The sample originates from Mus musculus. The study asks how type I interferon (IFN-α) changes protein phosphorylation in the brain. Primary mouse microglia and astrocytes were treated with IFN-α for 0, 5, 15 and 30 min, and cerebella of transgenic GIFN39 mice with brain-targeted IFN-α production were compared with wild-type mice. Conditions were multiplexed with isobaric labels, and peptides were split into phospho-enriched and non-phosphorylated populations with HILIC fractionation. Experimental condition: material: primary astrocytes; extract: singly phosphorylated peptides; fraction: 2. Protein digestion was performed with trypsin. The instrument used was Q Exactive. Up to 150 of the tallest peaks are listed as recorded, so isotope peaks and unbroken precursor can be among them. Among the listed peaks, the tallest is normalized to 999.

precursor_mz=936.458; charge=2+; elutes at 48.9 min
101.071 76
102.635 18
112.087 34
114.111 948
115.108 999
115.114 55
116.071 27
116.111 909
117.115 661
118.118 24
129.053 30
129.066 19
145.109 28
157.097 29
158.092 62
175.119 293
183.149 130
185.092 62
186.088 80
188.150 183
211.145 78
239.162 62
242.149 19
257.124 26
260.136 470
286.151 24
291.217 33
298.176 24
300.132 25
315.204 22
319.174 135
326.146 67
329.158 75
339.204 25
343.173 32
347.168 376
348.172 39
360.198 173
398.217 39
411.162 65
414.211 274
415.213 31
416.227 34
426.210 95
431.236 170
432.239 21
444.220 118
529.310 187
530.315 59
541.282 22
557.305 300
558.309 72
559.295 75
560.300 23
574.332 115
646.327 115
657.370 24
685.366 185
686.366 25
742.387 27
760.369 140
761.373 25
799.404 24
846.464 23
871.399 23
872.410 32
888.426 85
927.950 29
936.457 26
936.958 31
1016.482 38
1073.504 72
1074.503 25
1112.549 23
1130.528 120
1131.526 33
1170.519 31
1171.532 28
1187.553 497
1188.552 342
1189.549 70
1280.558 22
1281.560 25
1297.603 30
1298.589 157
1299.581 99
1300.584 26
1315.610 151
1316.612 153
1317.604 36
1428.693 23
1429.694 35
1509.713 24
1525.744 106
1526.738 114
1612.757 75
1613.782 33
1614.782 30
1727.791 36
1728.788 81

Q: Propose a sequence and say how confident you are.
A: [iTRAQ4plex]-DSPLQGGGQQNSQAGQR
Confidence: 99%

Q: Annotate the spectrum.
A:
101.071 immonium Q
112.087 immonium R-NH3
114.111 tag reporter
115.108 tag reporter
115.114 tag reporter
116.111 tag reporter
117.115 tag reporter
118.118 tag reporter M+1
129.066 internal AG
145.109 whole tag
157.097 internal SP-CO
158.092 y1-NH3
175.119 y1
183.149 internal PL-CO
185.092 internal SP
186.088 internal QG
211.145 internal PL
242.149 internal LQ
257.124 internal QQ
260.136 b1
286.151 y2-NH3
298.176 internal SPL
300.132 internal QGGG
319.174 a2
329.158 b2-H2O
339.204 internal PLQ
343.173 y3-NH3
347.168 b2
348.172 b2 M+1
360.198 y3
414.211 y4-NH3
415.213 y4-NH3 M+1
416.227 a3
426.210 b3-H2O
431.236 y4
432.239 y4 M+1
444.220 b3
529.310 a4
530.315 a4 M+1
557.305 b4
558.309 b4 M+1
559.295 y5
560.300 y5 M+1
646.327 y6
657.370 a5
685.366 b5
686.366 b5 M+1
742.387 b6
760.369 y7
761.373 y7 M+1
799.404 b7
871.399 y8-NH3
888.426 y8
927.950 parent-NH3 2+
936.457 parent 2+
936.958 parent 2+ M+1
1016.482 y9
1073.504 y10
1074.503 y10 M+1
1112.549 b10
1130.528 y11
1131.526 y11 M+1
1170.519 y12-NH3
1171.532 y12-NH3 M+1
1187.553 y12
1188.552 y12 M+1
1189.549 y12 M+2
1297.603 y13-H2O
1298.589 y13-NH3
1315.610 y13
1316.612 y13 M+1
1317.604 y13 M+2
1428.693 y14
1429.694 y14 M+1
1525.744 y15
1526.738 y15 M+1

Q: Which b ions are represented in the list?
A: b1, b2, b3, b4, b5, b6, b7 and b10.

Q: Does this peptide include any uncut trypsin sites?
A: Zero missed sites.

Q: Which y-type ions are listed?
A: y1, y3, y4, y5, y6, y7, y8, y9, y10, y11, y12, y13, y14 and y15.

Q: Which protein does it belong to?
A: Mitogen-activated protein kinase kinase kinase kinase 4 (Map4k4, P97820), residues 628 to 644 (shared; other genes: 1).